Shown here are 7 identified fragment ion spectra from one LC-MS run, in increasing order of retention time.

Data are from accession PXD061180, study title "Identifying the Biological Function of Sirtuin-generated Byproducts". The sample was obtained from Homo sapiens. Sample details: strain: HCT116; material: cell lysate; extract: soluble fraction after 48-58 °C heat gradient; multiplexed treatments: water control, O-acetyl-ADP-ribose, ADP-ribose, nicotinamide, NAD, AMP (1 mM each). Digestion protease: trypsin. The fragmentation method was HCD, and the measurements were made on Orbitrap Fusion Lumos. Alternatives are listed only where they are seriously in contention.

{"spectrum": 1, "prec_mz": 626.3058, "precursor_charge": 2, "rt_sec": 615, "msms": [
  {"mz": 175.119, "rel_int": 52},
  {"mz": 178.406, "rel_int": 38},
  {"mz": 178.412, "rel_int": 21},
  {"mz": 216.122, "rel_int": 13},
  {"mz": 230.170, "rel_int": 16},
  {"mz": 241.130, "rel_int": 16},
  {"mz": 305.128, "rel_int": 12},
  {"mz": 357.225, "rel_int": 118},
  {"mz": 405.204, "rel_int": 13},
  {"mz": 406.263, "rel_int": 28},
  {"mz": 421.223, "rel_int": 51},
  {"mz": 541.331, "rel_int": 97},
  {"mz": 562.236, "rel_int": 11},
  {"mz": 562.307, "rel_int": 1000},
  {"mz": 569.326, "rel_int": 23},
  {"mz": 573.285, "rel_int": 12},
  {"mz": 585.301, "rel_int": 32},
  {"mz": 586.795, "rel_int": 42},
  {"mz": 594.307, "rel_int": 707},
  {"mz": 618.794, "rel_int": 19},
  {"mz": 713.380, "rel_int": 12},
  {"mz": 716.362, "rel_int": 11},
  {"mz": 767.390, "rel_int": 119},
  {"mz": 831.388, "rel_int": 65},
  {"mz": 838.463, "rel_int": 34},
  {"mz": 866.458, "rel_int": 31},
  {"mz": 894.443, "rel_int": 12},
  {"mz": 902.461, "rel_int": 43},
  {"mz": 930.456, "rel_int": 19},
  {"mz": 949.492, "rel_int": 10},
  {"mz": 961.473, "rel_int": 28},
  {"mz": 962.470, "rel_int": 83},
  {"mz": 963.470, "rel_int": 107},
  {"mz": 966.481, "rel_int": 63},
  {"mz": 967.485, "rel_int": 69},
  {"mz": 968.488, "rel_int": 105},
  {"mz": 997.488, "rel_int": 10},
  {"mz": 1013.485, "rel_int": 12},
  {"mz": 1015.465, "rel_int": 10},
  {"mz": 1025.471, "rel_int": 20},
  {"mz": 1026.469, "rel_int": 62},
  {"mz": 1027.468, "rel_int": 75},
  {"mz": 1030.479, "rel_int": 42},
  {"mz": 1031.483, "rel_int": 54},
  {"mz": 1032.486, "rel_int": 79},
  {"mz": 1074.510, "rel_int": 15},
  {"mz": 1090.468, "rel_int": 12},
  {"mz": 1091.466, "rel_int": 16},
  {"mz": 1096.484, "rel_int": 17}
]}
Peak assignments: y1 (175.119), y3 (421.223), b1 (406.263), b2 (569.326), b3 (716.362), b4 (831.388), b5 (930.456), y2-NH3 (305.128), y3-CH4SO (357.225), b4-CH4SO (767.390), b5-CH4SO (866.458), a2 (541.331), a5 (902.461), precursor-CH4SO(2+) (594.307)
Putative peptide: (tmtpro)-TYM(ox)DVM(ox)R
Assignment confidence: 90%
Could also be: nothing close
Calculated mass: 1250.5960 Da
Taxon: Homo sapiens
Residues the ladder does not order: none

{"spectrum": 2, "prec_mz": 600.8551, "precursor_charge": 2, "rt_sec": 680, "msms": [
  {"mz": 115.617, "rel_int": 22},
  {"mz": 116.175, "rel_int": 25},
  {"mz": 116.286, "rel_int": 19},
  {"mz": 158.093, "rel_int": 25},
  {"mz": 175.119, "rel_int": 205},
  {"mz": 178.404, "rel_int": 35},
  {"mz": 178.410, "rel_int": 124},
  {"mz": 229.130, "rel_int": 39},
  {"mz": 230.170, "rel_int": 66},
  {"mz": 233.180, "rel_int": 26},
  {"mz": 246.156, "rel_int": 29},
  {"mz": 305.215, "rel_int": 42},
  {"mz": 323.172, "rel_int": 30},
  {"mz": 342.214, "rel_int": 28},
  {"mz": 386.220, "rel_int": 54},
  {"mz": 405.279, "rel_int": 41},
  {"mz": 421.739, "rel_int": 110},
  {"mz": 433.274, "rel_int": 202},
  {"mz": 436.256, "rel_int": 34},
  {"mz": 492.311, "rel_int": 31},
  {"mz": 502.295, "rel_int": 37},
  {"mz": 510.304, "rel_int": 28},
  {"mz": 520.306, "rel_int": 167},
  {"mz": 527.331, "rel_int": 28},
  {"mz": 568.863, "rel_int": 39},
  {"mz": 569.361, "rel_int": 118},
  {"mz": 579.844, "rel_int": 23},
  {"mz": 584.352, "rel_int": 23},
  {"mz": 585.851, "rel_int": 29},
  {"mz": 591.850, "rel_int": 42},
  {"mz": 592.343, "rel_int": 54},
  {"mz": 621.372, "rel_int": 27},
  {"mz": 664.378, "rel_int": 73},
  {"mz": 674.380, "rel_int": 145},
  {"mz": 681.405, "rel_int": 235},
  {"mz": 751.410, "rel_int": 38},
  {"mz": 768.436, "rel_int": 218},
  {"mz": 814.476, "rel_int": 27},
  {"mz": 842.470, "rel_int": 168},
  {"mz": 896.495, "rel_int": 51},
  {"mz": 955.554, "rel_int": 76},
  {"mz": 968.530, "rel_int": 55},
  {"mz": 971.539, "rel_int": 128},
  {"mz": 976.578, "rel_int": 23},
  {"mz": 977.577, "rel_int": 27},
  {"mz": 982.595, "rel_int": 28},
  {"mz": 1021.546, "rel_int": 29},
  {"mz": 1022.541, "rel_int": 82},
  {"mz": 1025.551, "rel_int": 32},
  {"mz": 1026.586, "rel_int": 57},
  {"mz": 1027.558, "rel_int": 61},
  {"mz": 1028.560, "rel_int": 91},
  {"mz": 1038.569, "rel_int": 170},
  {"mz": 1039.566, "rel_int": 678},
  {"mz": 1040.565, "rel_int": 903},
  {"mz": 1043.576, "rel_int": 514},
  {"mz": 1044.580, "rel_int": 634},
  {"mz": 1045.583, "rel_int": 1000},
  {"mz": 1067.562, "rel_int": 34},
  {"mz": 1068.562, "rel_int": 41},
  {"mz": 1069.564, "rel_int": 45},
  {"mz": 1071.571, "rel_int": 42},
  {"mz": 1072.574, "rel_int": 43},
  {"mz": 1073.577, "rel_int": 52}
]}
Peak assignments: y1 (175.119), y2 (246.156), y5 (527.331), y6 (584.352), y7 (681.405), y8 (768.436), b1 (433.274), b2 (520.306), b4 (674.380), b6 (842.470), b7 (955.554), b8 (1026.586), y1-NH3 (158.093), y2-NH3 (229.130), y3-NH3 (342.214), y5-NH3 (510.304), y7-NH3 (664.378), y8-NH3 (751.410), b2-H2O (502.295), a1 (405.279), a2 (492.311), a6 (814.476), precursor-H2O(2+) (591.850), precursor-NH3(2+) (592.343), int(PGPA) (323.172), int(PGPAL) (436.256), cleaved tag (305.215)
Putative peptide: (tmtpro)-QSPGPALAR
Assignment confidence: 99%
Could also be: nothing close
Calculated mass: 1199.6947 Da
Taxon: Homo sapiens
Residues the ladder does not order: P5-A6

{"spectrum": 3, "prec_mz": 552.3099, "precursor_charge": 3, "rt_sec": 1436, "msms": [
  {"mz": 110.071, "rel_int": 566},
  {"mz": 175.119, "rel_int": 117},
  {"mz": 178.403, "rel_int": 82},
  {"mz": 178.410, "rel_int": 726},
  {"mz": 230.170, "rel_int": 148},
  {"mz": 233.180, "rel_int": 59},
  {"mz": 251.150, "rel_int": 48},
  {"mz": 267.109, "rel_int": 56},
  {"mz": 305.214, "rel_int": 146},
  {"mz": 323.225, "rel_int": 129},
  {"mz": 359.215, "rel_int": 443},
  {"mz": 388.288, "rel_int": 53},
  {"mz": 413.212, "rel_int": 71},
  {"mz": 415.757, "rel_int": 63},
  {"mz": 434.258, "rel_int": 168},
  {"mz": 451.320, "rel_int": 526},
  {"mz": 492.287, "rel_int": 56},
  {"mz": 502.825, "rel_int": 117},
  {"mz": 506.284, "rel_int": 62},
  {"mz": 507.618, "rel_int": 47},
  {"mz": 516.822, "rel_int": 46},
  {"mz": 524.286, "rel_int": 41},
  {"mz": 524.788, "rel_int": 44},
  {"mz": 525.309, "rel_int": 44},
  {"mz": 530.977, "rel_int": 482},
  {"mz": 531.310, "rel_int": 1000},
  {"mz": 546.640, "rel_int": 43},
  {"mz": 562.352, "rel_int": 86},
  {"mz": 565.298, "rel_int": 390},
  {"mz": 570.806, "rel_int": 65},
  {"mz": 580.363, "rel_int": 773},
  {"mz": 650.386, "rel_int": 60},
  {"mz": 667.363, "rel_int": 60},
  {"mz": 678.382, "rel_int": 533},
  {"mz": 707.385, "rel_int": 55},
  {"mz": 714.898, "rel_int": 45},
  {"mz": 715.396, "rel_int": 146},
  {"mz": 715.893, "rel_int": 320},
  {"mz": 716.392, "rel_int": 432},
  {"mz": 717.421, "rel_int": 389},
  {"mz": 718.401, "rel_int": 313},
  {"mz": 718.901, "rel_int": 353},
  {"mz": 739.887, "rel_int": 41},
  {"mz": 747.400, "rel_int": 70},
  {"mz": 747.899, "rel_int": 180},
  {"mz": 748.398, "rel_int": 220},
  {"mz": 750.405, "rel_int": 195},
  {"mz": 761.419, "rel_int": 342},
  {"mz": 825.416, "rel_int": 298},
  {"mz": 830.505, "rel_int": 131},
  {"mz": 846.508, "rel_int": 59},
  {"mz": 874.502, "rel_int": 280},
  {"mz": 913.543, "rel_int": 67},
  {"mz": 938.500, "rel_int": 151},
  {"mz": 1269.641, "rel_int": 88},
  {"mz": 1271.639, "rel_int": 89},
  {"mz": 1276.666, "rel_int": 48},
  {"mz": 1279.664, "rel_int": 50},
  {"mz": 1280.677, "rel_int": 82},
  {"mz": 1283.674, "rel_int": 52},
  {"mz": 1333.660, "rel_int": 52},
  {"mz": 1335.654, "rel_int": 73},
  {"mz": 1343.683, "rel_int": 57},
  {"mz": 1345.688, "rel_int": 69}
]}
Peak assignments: y1 (451.320), y2 (580.363), y3 (717.421), y3(2+) (359.215), y4 (830.505), y4(2+) (415.757), b1 (434.258), b2 (565.298), b3 (678.382), b4 (825.416), b5 (938.500), y2-H2O (562.352), y5-CH4SO (913.543), b4-CH4SO (761.419), b5-CH4SO (874.502), a3 (650.386), precursor-CH4SO(3+) (530.977), precursor-NH3(3+) (546.640), imm H (110.071), cleaved tag (305.214)
Putative peptide: (tmtpro)-EMLM(ox)LHEK(tmtpro)
Assignment confidence: 99%
Could also be: nothing close
Calculated mass: 1653.9079 Da
Taxon: Homo sapiens
Residues the ladder does not order: none

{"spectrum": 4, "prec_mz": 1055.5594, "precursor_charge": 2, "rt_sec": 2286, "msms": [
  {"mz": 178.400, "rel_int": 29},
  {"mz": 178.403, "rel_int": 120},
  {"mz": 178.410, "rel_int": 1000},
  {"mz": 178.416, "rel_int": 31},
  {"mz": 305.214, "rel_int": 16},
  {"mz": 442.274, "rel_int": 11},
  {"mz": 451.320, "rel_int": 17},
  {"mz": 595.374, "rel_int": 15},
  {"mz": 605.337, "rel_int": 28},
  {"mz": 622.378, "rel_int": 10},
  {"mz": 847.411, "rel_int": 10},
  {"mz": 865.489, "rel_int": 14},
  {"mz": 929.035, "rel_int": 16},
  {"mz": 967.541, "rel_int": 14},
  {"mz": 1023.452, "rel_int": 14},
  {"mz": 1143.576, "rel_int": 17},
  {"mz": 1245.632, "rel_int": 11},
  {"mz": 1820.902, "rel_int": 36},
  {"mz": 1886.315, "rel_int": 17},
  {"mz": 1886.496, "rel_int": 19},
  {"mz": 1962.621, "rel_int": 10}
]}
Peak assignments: y1 (451.320), y3 (595.374), y7 (967.541), y9 (1245.632), b1 (442.274), b2 (605.337), b4 (865.489), b6 (1143.576), cleaved tag (305.214)
Putative peptide: (tmtpro)-HYLFYDGESVSGK(tmtpro)
Assignment confidence: 90%
Could also be: nothing close
Calculated mass: 2109.1028 Da
Taxon: Homo sapiens
Residues the ladder does not order: L3-F4, Y5-D6, G7-V10, S11-G12

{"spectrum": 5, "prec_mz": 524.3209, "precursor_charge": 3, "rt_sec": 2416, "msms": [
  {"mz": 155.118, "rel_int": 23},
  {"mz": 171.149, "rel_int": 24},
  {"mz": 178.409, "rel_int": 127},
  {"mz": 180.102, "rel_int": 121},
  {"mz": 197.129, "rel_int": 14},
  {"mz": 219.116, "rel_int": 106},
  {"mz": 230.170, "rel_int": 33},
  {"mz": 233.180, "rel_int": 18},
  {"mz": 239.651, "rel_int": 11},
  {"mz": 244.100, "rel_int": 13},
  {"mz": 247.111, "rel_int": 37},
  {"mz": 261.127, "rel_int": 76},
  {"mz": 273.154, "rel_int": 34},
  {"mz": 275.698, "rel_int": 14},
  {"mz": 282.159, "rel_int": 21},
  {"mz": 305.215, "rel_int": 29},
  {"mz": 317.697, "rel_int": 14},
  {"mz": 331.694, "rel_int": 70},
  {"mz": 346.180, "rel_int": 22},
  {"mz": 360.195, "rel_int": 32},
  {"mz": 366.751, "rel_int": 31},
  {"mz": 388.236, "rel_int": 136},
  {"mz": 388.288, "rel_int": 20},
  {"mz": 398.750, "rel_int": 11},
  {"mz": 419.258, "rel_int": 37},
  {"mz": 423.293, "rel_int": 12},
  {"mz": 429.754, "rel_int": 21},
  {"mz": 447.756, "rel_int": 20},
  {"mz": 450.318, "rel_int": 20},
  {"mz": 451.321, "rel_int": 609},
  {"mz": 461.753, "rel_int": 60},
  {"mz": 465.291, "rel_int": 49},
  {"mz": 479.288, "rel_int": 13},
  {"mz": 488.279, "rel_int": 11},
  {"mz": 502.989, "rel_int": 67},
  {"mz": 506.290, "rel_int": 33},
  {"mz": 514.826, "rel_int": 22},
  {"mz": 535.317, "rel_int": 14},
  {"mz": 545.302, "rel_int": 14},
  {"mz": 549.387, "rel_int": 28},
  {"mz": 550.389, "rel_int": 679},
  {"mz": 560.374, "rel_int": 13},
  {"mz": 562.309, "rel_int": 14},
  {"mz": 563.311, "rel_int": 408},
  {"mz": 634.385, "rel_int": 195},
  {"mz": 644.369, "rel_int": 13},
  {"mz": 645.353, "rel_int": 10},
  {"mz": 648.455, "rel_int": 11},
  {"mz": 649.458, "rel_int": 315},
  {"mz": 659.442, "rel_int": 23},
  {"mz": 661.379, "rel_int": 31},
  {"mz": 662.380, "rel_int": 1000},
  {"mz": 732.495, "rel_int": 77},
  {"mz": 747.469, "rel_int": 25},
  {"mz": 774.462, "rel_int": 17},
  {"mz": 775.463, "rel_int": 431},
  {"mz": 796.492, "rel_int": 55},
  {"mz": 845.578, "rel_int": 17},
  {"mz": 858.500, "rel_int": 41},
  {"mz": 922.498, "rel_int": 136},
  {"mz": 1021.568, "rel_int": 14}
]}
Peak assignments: y1 (451.321), y2 (550.389), y2(2+) (275.698), y3 (649.458), y4 (796.492), y4(2+) (398.750), b1 (419.258), b2 (506.290), b3 (563.311), b4 (662.380), b5 (775.463), b6 (922.498), b7 (1021.568), y4-CH4SO (732.495), y4-CH4SO(2+) (366.751), y5-CH4SO (845.578), b2-H2O (488.279), b3-H2O (545.302), b4-H2O (644.369), b4-NH3 (645.353), b6-CH4SO (858.500), a3 (535.317), a4 (634.385), a5 (747.469), precursor-CH4SO(3+) (502.989), int(M(ox)V-CO) (219.116), int(M(ox)V) (247.111), int(LM(ox)) (261.127), int(M(ox)VV) (346.180), int(VLM(ox)) (360.195), cleaved tag (305.215)
Putative peptide: (tmtpro)-NSGVLM(ox)VVK(tmtpro)
Assignment confidence: 99%
Could also be: nothing close
Calculated mass: 1569.9409 Da
Taxon: Homo sapiens
Residues the ladder does not order: none

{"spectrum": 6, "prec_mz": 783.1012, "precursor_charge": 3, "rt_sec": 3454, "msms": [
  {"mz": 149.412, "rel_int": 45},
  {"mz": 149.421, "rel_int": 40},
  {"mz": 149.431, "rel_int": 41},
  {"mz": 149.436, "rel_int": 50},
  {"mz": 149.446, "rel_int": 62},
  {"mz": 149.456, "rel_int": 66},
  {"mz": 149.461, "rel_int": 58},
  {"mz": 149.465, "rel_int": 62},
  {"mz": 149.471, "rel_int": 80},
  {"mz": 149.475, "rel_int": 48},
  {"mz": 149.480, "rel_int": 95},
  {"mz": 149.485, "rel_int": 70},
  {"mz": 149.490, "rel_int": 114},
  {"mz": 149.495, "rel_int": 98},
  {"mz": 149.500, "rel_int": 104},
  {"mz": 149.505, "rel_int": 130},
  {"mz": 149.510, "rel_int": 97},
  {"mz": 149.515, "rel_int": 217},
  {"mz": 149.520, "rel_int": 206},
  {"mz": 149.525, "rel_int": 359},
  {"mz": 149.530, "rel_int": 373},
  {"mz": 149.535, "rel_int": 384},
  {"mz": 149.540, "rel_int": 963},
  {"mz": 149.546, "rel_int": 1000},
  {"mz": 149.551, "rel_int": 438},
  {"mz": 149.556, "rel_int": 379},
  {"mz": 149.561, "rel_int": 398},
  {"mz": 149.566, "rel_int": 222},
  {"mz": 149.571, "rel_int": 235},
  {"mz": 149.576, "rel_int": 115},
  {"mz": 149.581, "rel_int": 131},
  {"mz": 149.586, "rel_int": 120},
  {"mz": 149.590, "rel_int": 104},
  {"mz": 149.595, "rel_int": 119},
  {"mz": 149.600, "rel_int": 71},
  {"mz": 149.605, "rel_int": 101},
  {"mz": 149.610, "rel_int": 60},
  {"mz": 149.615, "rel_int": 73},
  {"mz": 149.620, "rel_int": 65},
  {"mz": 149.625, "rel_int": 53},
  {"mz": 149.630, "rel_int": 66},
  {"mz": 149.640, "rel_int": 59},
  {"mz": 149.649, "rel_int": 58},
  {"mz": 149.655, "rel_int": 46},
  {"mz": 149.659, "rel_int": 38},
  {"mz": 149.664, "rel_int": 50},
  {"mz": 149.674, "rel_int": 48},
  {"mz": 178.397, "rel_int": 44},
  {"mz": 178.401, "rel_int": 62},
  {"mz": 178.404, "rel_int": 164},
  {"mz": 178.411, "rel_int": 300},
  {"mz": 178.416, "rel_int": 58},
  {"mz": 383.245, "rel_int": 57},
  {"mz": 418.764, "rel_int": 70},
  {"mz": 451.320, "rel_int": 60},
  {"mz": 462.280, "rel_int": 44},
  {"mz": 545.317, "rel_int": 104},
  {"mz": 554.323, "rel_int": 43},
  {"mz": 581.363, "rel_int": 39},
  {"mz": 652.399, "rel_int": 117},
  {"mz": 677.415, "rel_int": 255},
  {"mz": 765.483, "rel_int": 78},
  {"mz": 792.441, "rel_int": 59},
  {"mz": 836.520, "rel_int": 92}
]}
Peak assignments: y1 (451.320), y3 (677.415), y4 (792.441), b2 (581.363), b3 (652.399), b4 (765.483), b5 (836.520)
Putative peptide: (tmtpro)-YIAIASTTVETTDPEK(tmtpro)
Assignment confidence: 90%
Could also be: nothing close
Calculated mass: 2346.2816 Da
Taxon: Homo sapiens
Residues the ladder does not order: Y1-I2, S6-T12, P14-E15

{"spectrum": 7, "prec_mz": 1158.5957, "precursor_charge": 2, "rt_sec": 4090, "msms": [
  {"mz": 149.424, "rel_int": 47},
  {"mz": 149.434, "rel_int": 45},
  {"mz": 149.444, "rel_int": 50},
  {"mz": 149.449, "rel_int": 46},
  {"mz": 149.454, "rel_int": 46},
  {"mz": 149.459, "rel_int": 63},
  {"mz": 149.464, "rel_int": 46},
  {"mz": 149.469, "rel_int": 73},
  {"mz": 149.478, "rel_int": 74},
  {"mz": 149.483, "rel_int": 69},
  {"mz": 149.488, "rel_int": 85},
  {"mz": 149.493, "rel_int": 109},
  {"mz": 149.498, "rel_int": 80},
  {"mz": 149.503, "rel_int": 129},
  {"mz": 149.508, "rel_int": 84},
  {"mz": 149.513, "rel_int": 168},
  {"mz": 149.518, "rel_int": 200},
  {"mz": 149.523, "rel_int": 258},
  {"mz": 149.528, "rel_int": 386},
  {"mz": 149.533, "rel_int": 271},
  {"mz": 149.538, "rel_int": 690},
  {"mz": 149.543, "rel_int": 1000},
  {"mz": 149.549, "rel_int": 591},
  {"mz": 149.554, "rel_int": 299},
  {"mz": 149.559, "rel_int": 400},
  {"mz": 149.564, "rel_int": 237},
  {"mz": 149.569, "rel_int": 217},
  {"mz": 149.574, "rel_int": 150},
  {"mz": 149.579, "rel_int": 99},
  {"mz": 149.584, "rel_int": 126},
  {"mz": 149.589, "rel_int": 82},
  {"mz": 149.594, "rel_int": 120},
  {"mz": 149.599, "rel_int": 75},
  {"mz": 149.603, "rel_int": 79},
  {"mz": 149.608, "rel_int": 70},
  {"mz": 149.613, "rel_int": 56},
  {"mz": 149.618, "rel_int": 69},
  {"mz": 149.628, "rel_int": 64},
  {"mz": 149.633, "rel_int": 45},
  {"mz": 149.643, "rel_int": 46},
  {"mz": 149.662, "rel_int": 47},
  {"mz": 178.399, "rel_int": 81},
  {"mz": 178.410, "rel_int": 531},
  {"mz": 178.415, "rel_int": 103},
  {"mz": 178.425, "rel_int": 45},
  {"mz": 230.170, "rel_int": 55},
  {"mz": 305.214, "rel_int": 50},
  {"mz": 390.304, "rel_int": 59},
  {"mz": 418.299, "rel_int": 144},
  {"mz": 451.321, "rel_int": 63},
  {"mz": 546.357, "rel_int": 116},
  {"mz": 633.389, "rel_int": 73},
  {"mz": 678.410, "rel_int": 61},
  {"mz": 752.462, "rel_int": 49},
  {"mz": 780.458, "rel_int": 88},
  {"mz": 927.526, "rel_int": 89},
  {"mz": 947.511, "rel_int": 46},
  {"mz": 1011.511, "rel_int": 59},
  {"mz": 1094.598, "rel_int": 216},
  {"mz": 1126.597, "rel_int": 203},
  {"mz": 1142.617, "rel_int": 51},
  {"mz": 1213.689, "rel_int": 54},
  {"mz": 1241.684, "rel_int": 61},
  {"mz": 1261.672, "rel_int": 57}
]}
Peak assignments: y1 (451.321), b1 (418.299), b2 (546.357), b3 (633.389), b4 (780.458), b5 (927.526), b8 (1142.617), b9 (1241.684), y4-CH4SO (678.410), y7-CH4SO (1011.511), a1 (390.304), a4 (752.462), a9 (1213.689), precursor-CH4SO(2+) (1126.597), cleaved tag (305.214)
Putative peptide: (tmtpro)-LQSFFGGTVM(ox)GESGM(ox)K(tmtpro)
Assignment confidence: 90%
Could also be: nothing close
Calculated mass: 2315.1787 Da
Taxon: Homo sapiens
Residues the ladder does not order: G6-T8, M10-M15